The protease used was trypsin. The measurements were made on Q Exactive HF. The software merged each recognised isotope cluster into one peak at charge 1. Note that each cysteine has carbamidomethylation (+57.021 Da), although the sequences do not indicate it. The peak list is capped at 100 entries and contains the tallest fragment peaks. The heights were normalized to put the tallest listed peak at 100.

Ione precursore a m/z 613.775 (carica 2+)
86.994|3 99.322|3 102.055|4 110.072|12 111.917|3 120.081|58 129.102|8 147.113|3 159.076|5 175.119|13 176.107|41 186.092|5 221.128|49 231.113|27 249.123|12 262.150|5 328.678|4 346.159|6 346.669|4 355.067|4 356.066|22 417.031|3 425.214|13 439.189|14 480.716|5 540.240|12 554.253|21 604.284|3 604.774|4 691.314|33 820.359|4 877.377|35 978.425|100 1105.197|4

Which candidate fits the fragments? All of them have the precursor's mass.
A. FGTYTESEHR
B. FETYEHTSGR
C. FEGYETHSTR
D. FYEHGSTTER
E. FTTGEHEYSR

Candidate E. Ion types: b and y; matched: 2 for A, 2 for B, 2 for C, 2 for D and 12 for E.

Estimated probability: 99%
Labelled peaks: y1 +R at 175.119 | y2 +S at 262.150 | y3 +Y at 425.214 | y4 +E at 554.253 | y5 +H at 691.314 | y5++ at 346.159 | y6 +E at 820.359 | y7 +G at 877.377 | y7++ at 439.189 | y8 +T at 978.425 | y9++ +T at 540.240 | b2 +FT at 249.123 | y8-H2O++ at 480.716 | b2-H2O at 231.113 | a2 at 221.128 | precursor-H2O++ at 604.774 | TG internal at 159.076 | Imm-E at 102.055 | Imm-H at 110.072 | Imm-F at 120.081